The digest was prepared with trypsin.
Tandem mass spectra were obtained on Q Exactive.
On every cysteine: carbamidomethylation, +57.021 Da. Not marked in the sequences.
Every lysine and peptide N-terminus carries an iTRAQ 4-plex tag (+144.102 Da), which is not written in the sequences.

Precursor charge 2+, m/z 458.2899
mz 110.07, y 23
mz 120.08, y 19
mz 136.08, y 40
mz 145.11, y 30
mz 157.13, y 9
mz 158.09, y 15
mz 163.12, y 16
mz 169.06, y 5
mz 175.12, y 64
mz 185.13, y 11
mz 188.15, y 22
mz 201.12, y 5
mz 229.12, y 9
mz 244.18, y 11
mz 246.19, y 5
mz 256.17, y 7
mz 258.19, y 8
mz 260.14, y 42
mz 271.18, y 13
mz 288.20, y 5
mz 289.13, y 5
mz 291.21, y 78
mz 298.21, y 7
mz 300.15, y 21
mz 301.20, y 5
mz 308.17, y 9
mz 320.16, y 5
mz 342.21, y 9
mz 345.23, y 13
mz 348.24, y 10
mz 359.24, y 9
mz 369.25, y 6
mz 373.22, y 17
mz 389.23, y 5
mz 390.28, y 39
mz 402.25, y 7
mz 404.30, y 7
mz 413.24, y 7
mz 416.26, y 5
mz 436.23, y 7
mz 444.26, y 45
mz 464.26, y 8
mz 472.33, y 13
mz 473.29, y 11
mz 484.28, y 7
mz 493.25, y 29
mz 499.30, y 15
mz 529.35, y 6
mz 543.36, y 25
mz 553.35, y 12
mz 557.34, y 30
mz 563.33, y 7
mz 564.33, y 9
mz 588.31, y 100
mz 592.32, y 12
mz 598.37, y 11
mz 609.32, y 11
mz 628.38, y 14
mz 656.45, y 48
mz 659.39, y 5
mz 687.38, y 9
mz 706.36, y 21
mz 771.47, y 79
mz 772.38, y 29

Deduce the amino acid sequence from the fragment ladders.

From precursor m/z 458.2899 and charge 2+, the neutral mass comes to 914.565 Da.

y series, reading in from the C-terminus, initial value water plus a proton (19.018):
y1 175.12: +156.10 = R
y2 288.20: +113.08 = L/I
y3 359.24: +71.04 = A
y4 472.33: +113.09 = L/I
y5 543.36: +71.03 = A
y6 656.45: +113.09 = L/I
How far from the last y ion to MH+? 259.12 = D with the terminal +144.10

Reading from the N-terminal end, the b series starts at a proton (1.007):
b1 260.14: +259.13 = D with the terminal +144.10
b2 373.22: +113.08 = L/I
b3 444.26: +71.04 = A
b4 557.34: +113.08 = L/I
b5 628.38: +71.04 = A
From the last b ion up to MH+ less water: 269.18 = a gap (could be L/I + R, in either order)

This spectrum was matched to DLALAIR, which has a computed mass of 914.567 Da. These steps cannot tell L from I.

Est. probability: 0.98
Ions assigned:
145.11	tag ion
158.09	y1-17
175.12	y1
256.17	int ALA
260.14	b1
271.18	y2-17
288.20	y2
298.21	int LAL
342.21	y3-17
345.23	a2
359.24	y3
369.25	int LALA
373.22	b2
416.26	a3
444.26	b3
472.33	y4
529.35	a4
543.36	y5
557.34	b4
628.38	b5
656.45	y6